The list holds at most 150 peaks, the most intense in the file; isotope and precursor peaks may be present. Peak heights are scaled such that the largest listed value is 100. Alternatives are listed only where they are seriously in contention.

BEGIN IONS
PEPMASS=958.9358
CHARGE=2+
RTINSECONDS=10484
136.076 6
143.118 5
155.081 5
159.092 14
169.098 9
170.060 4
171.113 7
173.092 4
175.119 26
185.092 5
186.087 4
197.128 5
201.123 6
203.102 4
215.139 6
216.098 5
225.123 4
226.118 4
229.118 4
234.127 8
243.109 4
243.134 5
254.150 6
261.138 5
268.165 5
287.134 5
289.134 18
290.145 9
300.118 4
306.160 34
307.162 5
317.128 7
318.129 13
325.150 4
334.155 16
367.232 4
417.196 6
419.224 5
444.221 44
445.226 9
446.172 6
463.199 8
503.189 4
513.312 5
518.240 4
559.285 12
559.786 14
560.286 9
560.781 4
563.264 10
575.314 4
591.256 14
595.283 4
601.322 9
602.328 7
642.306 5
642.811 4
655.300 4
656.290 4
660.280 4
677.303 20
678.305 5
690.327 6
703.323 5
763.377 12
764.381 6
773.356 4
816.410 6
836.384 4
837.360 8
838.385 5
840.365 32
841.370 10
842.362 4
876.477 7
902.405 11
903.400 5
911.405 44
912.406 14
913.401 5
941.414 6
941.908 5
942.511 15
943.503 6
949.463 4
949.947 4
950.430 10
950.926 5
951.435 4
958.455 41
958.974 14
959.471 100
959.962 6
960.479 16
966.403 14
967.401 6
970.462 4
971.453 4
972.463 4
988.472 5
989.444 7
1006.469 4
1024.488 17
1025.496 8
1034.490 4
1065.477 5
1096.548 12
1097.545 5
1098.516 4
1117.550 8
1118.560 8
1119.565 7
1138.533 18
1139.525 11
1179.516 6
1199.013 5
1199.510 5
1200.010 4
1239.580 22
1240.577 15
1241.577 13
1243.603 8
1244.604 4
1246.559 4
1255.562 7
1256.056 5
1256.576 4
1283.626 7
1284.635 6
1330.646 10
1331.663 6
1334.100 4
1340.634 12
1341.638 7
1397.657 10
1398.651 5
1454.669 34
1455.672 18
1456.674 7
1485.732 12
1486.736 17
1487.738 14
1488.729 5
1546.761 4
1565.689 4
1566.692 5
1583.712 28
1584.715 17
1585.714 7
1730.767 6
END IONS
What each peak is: 175.12 [y1 +R] | 290.15 [y2 +D] | 563.26 [y4 +C[+57.0215]L] | 677.30 [y5 +N] | 911.41 [y7 +SF] | 1024.49 [y8 +L] | 1138.53 [y9 +N] | 1239.58 [y10 +T] | 1340.63 [y11 +T] | 1397.66 [y12 +G] | 1454.67 [y13 +G] | 1583.71 [y14 +E] | 1730.77 [y15 +F] | 334.16 [b2 +WF] | 463.20 [b3 +E] | 1006.47 [b9] | 690.33 [y12-H2O(2+)] | 1565.69 [y14-H2O] | 1566.69 [y14-NH3] | 660.28 [b6-H2O] | 989.44 [b9-NH3] | 306.16 [a2] | 950.43 [precursor-NH3(2+)] | 216.10 [int. GGT] | 503.19 [int. NC[+57.0215]LD] | 159.09 [imm(W)] | 307.16 [a2 iso1] | 678.31 [y5 iso1] | 912.41 [y7 iso1] | 913.40 [y7 iso2] | 950.93 [precursor-NH3(2+) iso1] | 951.44 [precursor-NH3(2+) iso2] | 1025.50 [y8 iso1] | 1240.58 [y10 iso1] | 1241.58 [y10 iso2] | 1341.64 [y11 iso1] | 1398.65 [y12 iso1] | 1455.67 [y13 iso1] | 1456.67 [y13 iso2] | 1584.72 [y14 iso1] | 1585.71 [y14 iso2]
Suggested sequence: WFEGGTTNLSFNC[+57.0215]LDR (very strong, 99%)
Modified residues: carbamidomethylation on C13 | Formula: C84H121N23O27S | Calculated monoisotopic mass: 1915.8523 Da | Mass error: +2.5 ppm | Intensity explained: 36% | Backbone bonds with an ion: 13 of 15 | Precursor neutral mass: 1915.857 Da

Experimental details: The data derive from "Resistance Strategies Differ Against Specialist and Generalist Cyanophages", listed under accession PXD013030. Sample details: organism: Synechococcus; treatment: cyanophage infection. Digestion protease: trypsin. Spectra from Q Exactive, fragmentation method HCD.